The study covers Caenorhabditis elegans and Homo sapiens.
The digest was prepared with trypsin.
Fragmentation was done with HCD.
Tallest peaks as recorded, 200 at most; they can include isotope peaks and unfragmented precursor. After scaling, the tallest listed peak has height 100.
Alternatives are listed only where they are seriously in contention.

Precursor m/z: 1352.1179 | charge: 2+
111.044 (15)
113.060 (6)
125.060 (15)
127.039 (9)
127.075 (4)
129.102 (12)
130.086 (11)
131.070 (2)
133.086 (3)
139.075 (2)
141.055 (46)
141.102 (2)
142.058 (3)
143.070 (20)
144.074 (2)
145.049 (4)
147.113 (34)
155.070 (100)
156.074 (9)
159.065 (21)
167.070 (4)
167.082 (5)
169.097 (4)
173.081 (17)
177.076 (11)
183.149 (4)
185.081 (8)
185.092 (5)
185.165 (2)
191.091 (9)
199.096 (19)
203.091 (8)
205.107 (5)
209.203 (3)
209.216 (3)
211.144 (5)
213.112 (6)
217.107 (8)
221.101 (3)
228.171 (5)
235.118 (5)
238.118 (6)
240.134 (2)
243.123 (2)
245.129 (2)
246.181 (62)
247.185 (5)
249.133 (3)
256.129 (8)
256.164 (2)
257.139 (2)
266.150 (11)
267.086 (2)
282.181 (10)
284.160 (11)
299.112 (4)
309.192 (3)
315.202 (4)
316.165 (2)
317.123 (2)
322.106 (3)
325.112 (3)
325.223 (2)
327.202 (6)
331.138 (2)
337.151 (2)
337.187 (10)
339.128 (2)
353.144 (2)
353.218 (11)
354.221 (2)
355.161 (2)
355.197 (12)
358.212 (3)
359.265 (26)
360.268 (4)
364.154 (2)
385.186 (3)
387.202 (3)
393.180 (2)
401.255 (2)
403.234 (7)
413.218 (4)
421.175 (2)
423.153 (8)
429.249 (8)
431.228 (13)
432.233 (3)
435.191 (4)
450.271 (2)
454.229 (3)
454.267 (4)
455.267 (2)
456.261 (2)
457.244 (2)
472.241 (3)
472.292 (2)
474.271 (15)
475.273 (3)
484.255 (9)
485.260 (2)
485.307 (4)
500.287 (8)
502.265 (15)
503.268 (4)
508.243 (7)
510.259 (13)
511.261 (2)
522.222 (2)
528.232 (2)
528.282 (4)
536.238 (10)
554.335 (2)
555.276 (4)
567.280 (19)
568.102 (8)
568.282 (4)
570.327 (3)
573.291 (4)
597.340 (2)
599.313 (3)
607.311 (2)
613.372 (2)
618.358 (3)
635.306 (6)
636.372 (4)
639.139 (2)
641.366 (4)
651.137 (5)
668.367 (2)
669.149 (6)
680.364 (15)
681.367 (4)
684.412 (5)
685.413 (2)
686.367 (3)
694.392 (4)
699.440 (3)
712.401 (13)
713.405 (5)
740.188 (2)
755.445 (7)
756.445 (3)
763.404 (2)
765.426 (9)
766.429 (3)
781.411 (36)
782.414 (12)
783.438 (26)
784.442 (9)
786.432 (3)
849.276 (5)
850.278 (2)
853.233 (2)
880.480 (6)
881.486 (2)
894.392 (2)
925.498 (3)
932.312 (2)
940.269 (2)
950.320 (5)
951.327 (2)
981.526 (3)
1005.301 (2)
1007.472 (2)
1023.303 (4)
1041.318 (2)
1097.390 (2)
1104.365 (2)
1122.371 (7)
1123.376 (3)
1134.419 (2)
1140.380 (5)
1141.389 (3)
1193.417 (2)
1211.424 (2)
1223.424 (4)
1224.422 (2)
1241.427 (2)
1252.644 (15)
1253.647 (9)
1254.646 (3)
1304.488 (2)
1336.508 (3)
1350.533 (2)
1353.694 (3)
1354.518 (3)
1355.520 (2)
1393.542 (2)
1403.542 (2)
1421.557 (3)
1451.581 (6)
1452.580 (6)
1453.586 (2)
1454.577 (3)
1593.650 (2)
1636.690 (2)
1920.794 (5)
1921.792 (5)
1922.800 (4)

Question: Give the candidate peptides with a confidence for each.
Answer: APSVFPLAPC[Methylthio]C[Methylthio]GDTPSSTVTLGC[Trioxidation]LVK
Confidence: 90%

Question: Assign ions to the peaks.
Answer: 129.102 -> y1-H2O, 130.086 -> y1-NH3, 141.102 -> a2, 147.113 -> y1, 169.097 -> b2, 228.171 -> y2-H2O, 238.118 -> b3-H2O, 246.181 -> y2, 247.185 -> y2 13C, 256.129 -> b3, 266.150 -> int. PSV-H2O, 282.181 -> int. PLA, 284.160 -> int. PSV, 322.106 -> int. LGC[Trioxidation], 327.202 -> a4, 337.187 -> b4-H2O, 355.197 -> b4, 358.212 -> int. FPL, 359.265 -> y3, 360.268 -> y3 13C, 364.154 -> int. C[Trioxidation]LV, 421.175 -> int. GC[Trioxidation]LV, 423.153 -> int. TLGC[Trioxidation], 429.249 -> int. FPLA, 431.228 -> int. PSVF, 432.233 -> int. PSVF 13C, 435.191 -> int. LGC[Trioxidation]L, 472.241 -> int. PSSTV, 474.271 -> a5, 475.273 -> a5 13C, 484.255 -> b5-H2O, 485.260 -> b5-H2O 13C, 502.265 -> b5, 503.268 -> b5 13C, 510.259 -> y4, 511.261 -> y4 13C, 528.232 -> int. PLAPC[Methylthio], 528.282 -> int. PSVFP, 567.280 -> y5, 568.102 -> int. PC[Methylthio]C[Methylthio]GD, 568.282 -> y5 13C, 573.291 -> int. PSSTVT, 599.313 -> b6, 641.366 -> int. PSVFPL, 669.149 -> int. PC[Methylthio]C[Methylthio]GDT, 680.364 -> y6, 681.367 -> y6 13C, 684.412 -> a7, 685.413 -> a7 13C, 694.392 -> b7-H2O, 712.401 -> b7, 713.405 -> b7 13C, 755.445 -> a8, 756.445 -> a8 13C, 763.404 -> y7-H2O, 765.426 -> b8-H2O, 766.429 -> b8-H2O 13C, 781.411 -> y7, 782.414 -> y7 13C, 783.438 -> b8, 784.442 -> b8 13C, 981.526 -> y9, 1252.644 -> y12, 1253.647 -> y12 13C, 1254.646 -> y12 13C2, 1451.581 -> b14, 1452.580 -> b14 13C, 1453.586 -> b14 13C2, 1454.577 -> b14 13C3, 1920.794 -> y18, 1921.792 -> y18 13C, 1922.800 -> y18 13C2

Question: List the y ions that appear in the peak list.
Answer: y1, y2, y3, y4, y5, y6, y7, y9, y12 and y18.

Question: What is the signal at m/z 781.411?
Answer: That peak, m/z 781.411, is y7: the last 7 residues (TLGCLVK), charge 1+.